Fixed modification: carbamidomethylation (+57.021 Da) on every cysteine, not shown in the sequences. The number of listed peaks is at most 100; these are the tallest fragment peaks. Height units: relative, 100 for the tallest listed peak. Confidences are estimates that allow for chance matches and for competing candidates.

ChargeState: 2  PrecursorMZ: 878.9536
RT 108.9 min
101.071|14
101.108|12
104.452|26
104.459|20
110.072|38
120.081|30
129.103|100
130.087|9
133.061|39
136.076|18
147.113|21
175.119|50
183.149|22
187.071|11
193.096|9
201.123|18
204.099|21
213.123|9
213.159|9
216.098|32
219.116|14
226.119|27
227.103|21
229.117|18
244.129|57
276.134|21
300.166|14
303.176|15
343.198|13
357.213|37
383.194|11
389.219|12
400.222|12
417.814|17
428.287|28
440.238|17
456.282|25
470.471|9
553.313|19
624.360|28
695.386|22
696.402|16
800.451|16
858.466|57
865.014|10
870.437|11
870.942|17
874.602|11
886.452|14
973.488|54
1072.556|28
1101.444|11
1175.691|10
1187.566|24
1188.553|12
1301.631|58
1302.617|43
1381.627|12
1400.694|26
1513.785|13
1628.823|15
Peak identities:
- 1301.631: y11
- 858.466: y7
- 244.129: b2
- 973.488: y8
- 175.119: y1
- 110.072: immonium H
- 357.213: b3
- 1072.556: y9
- 624.360: y5
- 428.287: a4
- 226.119: b2-H2O
- 1400.694: y12
- 456.282: b4
- 1187.566: y10
- 695.386: y6
- 227.103: b2-NH3
- 553.313: y4
- 201.123: internal DL-CO
- 136.076: immonium Y
- 229.117: internal DL
- 440.238: y3
- 870.942: parent-NH3²⁺+i
- 1628.823: y14
- 303.176: y2
- 101.071: immonium Q
- 1513.785: y13
- 101.108: a1
- 870.437: parent-NH3²⁺
- 213.159: internal LV
Sequences that fit:
- KDLVNDVDYAALHQR - almost certain, 99%
Modified residues: none | Calculated monoisotopic mass: 1755.8904 Da | Precursor mass error: +1.3 ppm | Matched intensity: 55% | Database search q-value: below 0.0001 | Organism: Bordetella bronchiseptica | Order not shown by the fragments: none

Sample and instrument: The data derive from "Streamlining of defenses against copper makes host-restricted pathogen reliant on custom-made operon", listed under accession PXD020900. The sample analysed here came from Bordetella bronchiseptica. Experimental condition: material: cells; medium: Stainer-Scholte medium. For digestion, trypsin was used. The experiment used Q Exactive as its mass spectrometer.